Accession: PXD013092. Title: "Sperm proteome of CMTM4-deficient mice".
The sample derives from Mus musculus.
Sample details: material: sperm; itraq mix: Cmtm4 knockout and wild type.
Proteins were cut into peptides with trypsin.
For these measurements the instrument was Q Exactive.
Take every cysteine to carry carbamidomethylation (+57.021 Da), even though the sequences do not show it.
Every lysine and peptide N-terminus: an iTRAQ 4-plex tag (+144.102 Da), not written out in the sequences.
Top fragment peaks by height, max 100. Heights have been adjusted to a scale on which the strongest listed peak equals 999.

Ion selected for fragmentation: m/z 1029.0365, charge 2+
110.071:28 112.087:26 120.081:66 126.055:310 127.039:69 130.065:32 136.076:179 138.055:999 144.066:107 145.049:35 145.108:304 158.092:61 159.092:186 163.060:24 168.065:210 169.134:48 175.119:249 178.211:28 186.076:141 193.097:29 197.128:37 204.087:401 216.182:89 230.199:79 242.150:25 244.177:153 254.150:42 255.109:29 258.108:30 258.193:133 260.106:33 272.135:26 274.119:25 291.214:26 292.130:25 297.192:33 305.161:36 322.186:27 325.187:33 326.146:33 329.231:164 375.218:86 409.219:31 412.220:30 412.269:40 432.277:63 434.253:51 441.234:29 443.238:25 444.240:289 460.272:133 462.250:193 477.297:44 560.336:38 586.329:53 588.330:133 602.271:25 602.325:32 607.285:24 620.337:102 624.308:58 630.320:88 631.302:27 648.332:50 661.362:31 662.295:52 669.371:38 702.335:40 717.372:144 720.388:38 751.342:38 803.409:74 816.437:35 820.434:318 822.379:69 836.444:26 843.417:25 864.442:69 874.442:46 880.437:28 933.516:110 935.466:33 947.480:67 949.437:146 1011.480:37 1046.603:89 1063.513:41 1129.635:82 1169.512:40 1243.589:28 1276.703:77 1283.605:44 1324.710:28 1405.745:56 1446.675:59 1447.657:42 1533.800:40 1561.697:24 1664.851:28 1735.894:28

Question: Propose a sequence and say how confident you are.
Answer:
* LAMQEFM[+15.9949]ILPVGASSFR (99%)

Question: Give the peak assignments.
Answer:
  175.119 y1+
  322.186 y2+
  409.219 y3+
  624.308 y6+
  820.434 y8+
  933.516 y9+
  1046.603 y10+
  258.193 b1+
  329.231 b2+
  460.272 b3+
  588.330 b4+
  717.372 b5+
  864.442 b6+
  1011.480 b7+
  1735.894 b15+
  158.092 y1-NH3+
  305.161 y2-NH3+
  607.285 y6-NH3+
  803.409 y8-NH3+
  1129.635 y11-CH4SO+
  1276.703 y12-CH4SO+
  1405.745 y13-CH4SO+
  1533.800 y14-CH4SO+
  1664.851 y15-CH4SO+
  947.480 b7-CH4SO+
  230.199 a1+
  432.277 a3+
  560.336 a4+
  836.444 a6+
  254.150 int(PVG)
  325.187 int(PVGA)
  412.220 int(PVGAS)
  112.087 immonium R-NH3
  120.081 immonium F
  145.108 cleaved tag

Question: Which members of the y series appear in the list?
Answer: y1, y2, y3, y6, y8, y9 and y10.